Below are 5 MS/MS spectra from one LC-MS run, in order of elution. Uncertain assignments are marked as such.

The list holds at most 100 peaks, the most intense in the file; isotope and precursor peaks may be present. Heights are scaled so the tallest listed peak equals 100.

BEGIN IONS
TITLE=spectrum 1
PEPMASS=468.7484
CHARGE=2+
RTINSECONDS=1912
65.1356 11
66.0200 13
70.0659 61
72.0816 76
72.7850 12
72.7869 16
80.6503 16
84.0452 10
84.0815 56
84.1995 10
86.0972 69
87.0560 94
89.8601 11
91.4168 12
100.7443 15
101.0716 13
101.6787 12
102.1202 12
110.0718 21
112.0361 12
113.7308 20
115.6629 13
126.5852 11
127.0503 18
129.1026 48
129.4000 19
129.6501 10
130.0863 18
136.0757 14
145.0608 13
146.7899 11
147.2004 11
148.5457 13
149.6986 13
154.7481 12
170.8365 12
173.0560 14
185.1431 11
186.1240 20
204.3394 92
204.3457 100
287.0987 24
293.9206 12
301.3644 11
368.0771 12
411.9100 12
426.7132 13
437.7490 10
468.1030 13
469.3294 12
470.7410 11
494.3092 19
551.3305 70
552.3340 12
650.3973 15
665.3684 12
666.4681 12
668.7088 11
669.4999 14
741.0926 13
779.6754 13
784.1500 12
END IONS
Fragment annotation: 494.3092 = y4 | 551.3305 = y5 | 650.3973 = y6 | 173.0560 = b2 | 287.0987 = b3 | 129.1026 = y1-H2O | 130.0863 = y1-NH3 | 145.0608 = a2 | 70.0659 = imm P | 72.0816 = imm V | 84.0815 = imm K-NH3 | 86.0972 = imm L/I | 87.0560 = imm N | 110.0718 = imm H | 552.3340 = y5 isotope
First choice: GDNVGPHLK [more likely than not]
Precursor neutral mass: 935.482 Da

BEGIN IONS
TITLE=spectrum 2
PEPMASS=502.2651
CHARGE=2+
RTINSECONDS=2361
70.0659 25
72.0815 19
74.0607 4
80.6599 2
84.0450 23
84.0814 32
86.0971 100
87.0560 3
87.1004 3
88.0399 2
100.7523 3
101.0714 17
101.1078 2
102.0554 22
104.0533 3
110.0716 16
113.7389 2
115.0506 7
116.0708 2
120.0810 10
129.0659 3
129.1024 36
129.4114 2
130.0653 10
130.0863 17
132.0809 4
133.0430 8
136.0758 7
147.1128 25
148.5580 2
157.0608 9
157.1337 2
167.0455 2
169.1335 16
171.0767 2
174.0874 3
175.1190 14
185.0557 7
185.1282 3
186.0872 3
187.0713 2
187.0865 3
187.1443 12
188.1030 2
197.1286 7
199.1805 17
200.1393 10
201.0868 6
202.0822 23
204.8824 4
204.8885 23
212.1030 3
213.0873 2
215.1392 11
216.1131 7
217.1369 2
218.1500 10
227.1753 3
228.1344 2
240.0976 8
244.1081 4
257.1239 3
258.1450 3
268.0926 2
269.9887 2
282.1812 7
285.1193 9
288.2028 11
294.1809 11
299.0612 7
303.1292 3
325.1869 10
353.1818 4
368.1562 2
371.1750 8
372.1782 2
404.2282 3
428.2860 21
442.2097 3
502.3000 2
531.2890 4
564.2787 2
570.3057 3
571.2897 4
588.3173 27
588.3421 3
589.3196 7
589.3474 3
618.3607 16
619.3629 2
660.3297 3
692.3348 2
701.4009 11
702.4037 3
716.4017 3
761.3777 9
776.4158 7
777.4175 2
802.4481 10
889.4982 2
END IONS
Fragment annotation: 147.1128 = y1 | 218.1500 = y2 | 428.2860 = y4 | 588.3173 = y5 | 701.4009 = y6 | 802.4481 = y7 | 202.0822 = b2 | 303.1292 = b3 | 129.1024 = y1-H2O | 130.0863 = y1-NH3 | 200.1393 = y2-H2O | 571.2897 = y5-NH3 | 185.0557 = b2-NH3 | 285.1193 = b3-H2O | 174.0874 = a2 | 282.1812 = int PLA | 371.1750 = int IC[Carbamidomethyl]P | 442.2097 = int C[Carbamidomethyl]PLA | 70.0659 = imm P | 74.0607 = imm T | 84.0814 = imm K-NH3 | 86.0971 = imm L/I | 87.0560 = imm N | 101.1078 = imm K | 133.0430 = imm C(cam) | 87.1004 = imm L/I isotope | 372.1782 = int IC[Carbamidomethyl]P isotope | 589.3196 = y5 isotope | 702.4037 = y6 isotope
First choice: SNTIC[Carbamidomethyl]PLAK [almost certain]
Precursor error: -1.2 ppm
Backbone bonds with an ion: 6 of 8
Precursor neutral mass: 1002.516 Da

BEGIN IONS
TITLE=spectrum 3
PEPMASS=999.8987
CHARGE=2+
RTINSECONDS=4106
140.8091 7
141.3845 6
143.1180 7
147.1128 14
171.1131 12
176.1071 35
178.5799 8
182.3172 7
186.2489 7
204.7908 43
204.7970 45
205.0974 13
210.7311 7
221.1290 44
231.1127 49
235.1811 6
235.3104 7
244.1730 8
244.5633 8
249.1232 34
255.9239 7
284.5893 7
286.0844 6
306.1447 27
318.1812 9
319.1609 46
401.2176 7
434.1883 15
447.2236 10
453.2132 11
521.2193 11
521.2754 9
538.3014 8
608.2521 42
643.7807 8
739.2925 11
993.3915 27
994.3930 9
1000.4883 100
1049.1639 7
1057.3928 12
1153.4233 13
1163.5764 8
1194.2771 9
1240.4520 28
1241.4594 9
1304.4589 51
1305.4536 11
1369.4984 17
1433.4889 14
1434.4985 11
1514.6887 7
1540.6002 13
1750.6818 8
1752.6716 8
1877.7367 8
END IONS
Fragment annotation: 147.1128 = y1 | 319.1609 = y3 | 434.1883 = y4 | 521.2193 = y5 | 608.2521 = y6 | 739.2925 = y7 | 1057.3928 = y10 | 1304.4589 = y12 | 1433.4889 = y13 | 1750.6818 = y16 | 249.1232 = b2 | 453.2132 = b4 | 993.3915 = y10-CH4SO | 1153.4233 = y11-CH4SO | 1240.4520 = y12-CH4SO | 1369.4984 = y13-CH4SO | 231.1127 = b2-H2O | 221.1290 = a2 | 143.1180 = int GL-CO | 171.1131 = int GL | 205.0974 = int FG | 306.1447 = int TFG | 318.1812 = int FGL | 447.2236 = int FGLE | 994.3930 = y10-CH4SO isotope | 1241.4594 = y12-CH4SO isotope | 1305.4536 = y12 isotope | 1434.4985 = y13 isotope
First choice: FTFGLESC[Carbamidomethyl]GNM[Oxidation]MSSN[Deamidated]GDK [highly likely]
Precursor error: +1.2 ppm
Backbone bonds with an ion: 11 of 17
Precursor neutral mass: 1997.783 Da

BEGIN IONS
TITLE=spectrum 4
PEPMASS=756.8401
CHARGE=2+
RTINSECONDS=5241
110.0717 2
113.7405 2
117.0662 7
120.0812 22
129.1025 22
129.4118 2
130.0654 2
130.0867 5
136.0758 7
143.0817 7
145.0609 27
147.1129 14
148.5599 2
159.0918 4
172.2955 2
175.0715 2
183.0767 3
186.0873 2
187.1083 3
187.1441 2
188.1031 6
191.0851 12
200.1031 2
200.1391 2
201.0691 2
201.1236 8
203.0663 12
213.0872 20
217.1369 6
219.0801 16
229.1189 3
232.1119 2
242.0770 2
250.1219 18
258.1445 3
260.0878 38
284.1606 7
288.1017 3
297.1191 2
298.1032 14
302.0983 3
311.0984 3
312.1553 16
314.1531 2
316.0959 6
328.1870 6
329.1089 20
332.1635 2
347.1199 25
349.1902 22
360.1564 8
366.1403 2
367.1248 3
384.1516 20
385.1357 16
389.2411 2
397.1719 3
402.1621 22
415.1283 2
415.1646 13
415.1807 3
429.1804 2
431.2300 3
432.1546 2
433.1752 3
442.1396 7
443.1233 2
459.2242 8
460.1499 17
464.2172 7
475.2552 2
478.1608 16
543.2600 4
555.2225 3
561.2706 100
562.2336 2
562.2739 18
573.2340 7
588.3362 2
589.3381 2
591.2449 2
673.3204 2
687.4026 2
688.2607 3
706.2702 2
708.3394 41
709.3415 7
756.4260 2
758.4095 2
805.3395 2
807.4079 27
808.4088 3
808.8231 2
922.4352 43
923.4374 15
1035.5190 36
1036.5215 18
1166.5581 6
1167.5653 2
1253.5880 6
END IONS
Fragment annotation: 147.1129 = y1 | 250.1219 = y2 | 349.1902 = y3 | 464.2172 = y4 | 561.2706 = y5 | 708.3394 = y6 | 807.4079 = y7 | 922.4352 = y8 | 1035.5190 = y9 | 1166.5581 = y10 | 1253.5880 = y11 | 145.0609 = b2 | 260.0878 = b3 | 347.1199 = b4 | 478.1608 = b5 | 591.2449 = b6 | 706.2702 = b7 | 805.3395 = b8 | 129.1025 = y1-H2O | 130.0867 = y1-NH3 | 232.1119 = y2-H2O | 332.1635 = y3-NH3 | 543.2600 = y5-H2O | 242.0770 = b3-H2O | 329.1089 = b4-H2O | 460.1499 = b5-H2O | 573.2340 = b6-H2O | 688.2607 = b7-H2O | 117.0662 = a2 | 175.0715 = int DS-CO | 191.0851 = int SM-CO | 201.0691 = int SM-H2O | 201.1236 = int LD-CO | 203.0663 = int DS | 213.0872 = int PD | 219.0801 = int SM | 229.1189 = int LD | 312.1553 = int PDV | 328.1870 = int LDV | 360.1564 = int MLD | 415.1646 = int PDVC | 459.2242 = int MLDV | 475.2552 = int LDVF | 120.0812 = imm F | 562.2739 = y5 isotope | 709.3415 = y6 isotope | 808.4088 = y7 isotope | 923.4374 = y8 isotope | 1036.5215 = y9 isotope | 1167.5653 = y10 isotope
First choice: SGDSMLDVFPDVCK [almost certain]
Precursor error: +1.3 ppm
Backbone bonds with an ion: 12 of 13
Precursor neutral mass: 1511.666 Da

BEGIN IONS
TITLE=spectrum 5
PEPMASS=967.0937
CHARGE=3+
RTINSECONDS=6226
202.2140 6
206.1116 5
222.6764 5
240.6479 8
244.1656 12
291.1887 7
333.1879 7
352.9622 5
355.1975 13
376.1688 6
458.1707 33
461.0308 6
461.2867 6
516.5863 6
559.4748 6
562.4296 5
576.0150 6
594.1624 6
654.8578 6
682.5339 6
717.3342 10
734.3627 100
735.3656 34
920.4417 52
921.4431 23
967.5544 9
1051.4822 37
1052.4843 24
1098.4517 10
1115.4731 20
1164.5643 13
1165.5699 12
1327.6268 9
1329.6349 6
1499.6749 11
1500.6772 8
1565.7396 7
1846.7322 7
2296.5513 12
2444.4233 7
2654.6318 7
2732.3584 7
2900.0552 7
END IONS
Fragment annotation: 734.3627 = y5 | 920.4417 = y6 | 1051.4822 = y7 | 1164.5643 = y8 | 1327.6268 = y9 | 1499.6749 = y11 | 717.3342 = y5-NH3 | 458.1707 = int PGMGD | 735.3656 = y5 isotope | 921.4431 = y6 isotope | 1052.4843 = y7 isotope | 1165.5699 = y8 isotope | 1500.6772 = y11 isotope
First choice: QNHTC[Carbamidomethyl]IGGDEPGMGDYLMWPWFER at M+3 [more likely than not]; or QN[Deamidated]HTC[Carbamidomethyl]IGGDEPGMGDYLMWPWFER at M+2 [less likely]
The extra dalton could be deamidation or an isotope peak.
Precursor neutral mass: 2898.259 Da (M+3 peak)

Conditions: Digestion: trypsin. Instrument used: Q Exactive.